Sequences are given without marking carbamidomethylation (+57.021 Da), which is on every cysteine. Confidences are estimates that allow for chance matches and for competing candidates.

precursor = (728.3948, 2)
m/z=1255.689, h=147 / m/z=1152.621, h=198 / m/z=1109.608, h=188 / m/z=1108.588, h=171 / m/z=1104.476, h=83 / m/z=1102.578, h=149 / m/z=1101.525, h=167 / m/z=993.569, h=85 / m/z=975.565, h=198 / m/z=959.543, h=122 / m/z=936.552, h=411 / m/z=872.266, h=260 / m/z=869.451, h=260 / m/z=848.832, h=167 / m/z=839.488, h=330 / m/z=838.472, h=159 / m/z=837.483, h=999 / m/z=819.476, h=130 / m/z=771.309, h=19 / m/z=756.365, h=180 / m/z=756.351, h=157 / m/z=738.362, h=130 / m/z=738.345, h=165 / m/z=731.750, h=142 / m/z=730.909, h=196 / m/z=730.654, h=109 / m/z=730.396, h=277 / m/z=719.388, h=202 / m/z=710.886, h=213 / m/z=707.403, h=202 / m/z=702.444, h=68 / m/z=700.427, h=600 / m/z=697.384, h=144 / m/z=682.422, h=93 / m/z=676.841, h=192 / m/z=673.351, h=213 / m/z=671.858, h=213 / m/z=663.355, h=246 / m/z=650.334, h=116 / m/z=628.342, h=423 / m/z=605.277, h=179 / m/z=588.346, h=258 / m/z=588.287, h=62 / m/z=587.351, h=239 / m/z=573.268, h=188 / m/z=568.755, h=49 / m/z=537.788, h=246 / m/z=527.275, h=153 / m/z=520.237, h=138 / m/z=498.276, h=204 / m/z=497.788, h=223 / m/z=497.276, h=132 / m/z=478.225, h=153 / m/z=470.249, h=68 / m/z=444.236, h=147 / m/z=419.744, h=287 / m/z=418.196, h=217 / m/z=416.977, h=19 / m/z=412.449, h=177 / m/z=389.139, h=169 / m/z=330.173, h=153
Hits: {"LSFDGVHLGIIER": "99%"}
Formula: C66H106N18O19
Calculated mass: 1454.7882 Da
Matched intensity: 41%
Bonds covered: 8 of 12
Measured neutral mass: 1454.775 Da
Explained peaks:
520.24  b5+
587.35  y5+
628.34  y11++
663.36  y12-NH3++
671.86  y12++
682.42  y6-H2O+
700.43  y6+
719.39  p-H2O++
738.36  b7-H2O+
756.37  b7+
819.48  y7-H2O+
837.48  y7+
869.45  b8+
936.55  y8+
975.57  y9-H2O+
993.57  y9+
1152.62  b11+
1255.69  y11+

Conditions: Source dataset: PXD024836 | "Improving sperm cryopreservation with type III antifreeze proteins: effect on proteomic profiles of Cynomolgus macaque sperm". The peptides come from proteins digested with trypsin. Instrument | timsTOF Pro.